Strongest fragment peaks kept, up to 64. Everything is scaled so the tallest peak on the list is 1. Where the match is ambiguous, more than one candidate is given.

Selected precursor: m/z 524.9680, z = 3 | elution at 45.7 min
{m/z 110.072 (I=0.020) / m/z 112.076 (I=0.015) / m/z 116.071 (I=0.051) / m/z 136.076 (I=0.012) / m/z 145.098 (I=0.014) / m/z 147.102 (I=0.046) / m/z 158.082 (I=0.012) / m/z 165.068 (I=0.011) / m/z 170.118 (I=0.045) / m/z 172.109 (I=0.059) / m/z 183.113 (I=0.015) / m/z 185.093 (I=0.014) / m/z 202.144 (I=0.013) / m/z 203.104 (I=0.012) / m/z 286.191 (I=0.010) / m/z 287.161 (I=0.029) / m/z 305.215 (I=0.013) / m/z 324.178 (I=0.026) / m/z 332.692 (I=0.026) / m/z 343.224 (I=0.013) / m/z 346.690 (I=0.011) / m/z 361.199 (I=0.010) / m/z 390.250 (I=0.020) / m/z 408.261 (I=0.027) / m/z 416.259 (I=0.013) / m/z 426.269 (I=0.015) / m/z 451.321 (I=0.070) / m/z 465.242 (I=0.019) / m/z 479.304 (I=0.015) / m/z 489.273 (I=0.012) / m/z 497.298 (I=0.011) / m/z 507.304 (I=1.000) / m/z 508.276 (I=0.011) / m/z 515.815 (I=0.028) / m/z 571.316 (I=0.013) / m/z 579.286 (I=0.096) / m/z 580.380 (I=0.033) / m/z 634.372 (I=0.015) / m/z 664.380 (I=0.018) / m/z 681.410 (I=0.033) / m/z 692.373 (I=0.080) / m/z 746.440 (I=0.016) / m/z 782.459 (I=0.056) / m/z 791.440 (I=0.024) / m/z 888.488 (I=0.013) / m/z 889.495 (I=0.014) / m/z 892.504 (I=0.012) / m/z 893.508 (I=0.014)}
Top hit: [TMTpro]-C[Carbamidomethyl]NIVTTEK[TMTpro]
How sure: 0.99
Modified residues: a TMTpro tag on the N-terminus, carbamidomethylation on C1 and a TMTpro tag on K8 | Elemental formula: C55[13C]14H119N13[15N]4O21S | Calculated mass: 1571.8838 Da | Explained intensity: 20% | Bond coverage: 6 of 7 | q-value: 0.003 | Source protein: Titin (TTN, Q8WZ42) | Protein positions: 6959-6966 | Organism: Homo sapiens | Neutral mass: 1571.882 Da | Order not shown by the fragments: T6-E7
Marked peaks:
{m/z 110.072 (I=0.020) [?] / m/z 112.076 (I=0.015) [?] / m/z 116.071 (I=0.051) [?] / m/z 136.076 (I=0.012) [?] / m/z 145.098 (I=0.014) [?] / m/z 147.102 (I=0.046) [?] / m/z 158.082 (I=0.012) [?] / m/z 165.068 (I=0.011) [?] / m/z 170.118 (I=0.045) [?] / m/z 172.109 (I=0.059) [?] / m/z 183.113 (I=0.015) [?] / m/z 185.093 (I=0.014) [?] / m/z 202.144 (I=0.013) [?] / m/z 203.104 (I=0.012) [?] / m/z 286.191 (I=0.010) [?] / m/z 287.161 (I=0.029) [?] / m/z 305.215 (I=0.013) [intact tag] / m/z 324.178 (I=0.026) [?] / m/z 332.692 (I=0.026) [y3-NH3++] / m/z 343.224 (I=0.013) [?] / m/z 346.690 (I=0.011) [?] / m/z 361.199 (I=0.010) [?] / m/z 390.250 (I=0.020) [?] / m/z 408.261 (I=0.027) [?] / m/z 416.259 (I=0.013) [?] / m/z 426.269 (I=0.015) [?] / m/z 451.321 (I=0.070) [y1] / m/z 465.242 (I=0.019) [b1] / m/z 479.304 (I=0.015) [?] / m/z 489.273 (I=0.012) [?] / m/z 497.298 (I=0.011) [?] / m/z 507.304 (I=1.000) [?] / m/z 508.276 (I=0.011) [?] / m/z 515.815 (I=0.028) [?] / m/z 571.316 (I=0.013) [?] / m/z 579.286 (I=0.096) [b2] / m/z 580.380 (I=0.033) [?] / m/z 634.372 (I=0.015) [?] / m/z 664.380 (I=0.018) [a3] / m/z 681.410 (I=0.033) [y3] / m/z 692.373 (I=0.080) [b3] / m/z 746.440 (I=0.016) [?] / m/z 782.459 (I=0.056) [y4] / m/z 791.440 (I=0.024) [b4] / m/z 888.488 (I=0.013) [?] / m/z 889.495 (I=0.014) [?] / m/z 892.504 (I=0.012) [?] / m/z 893.508 (I=0.014) [?]}

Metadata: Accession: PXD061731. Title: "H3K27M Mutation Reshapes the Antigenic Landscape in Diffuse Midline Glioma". Derived from Homo sapiens. The study asks how the H3K27M histone mutation shapes HLA class I peptide presentation in paediatric diffuse midline glioma. Patient-derived H3K27M-mutant cell lines and isogenic lines with the mutant allele knocked out were profiled by immunopeptidomics, basal and after IFN-gamma stimulation. This subset holds the untreated BT245 parental and knockout samples, each as two acetonitrile fraction pools. The proteins underwent trypsin digestion. Mass spectrometer: Orbitrap Exploris 480. Fragmentation method: HCD.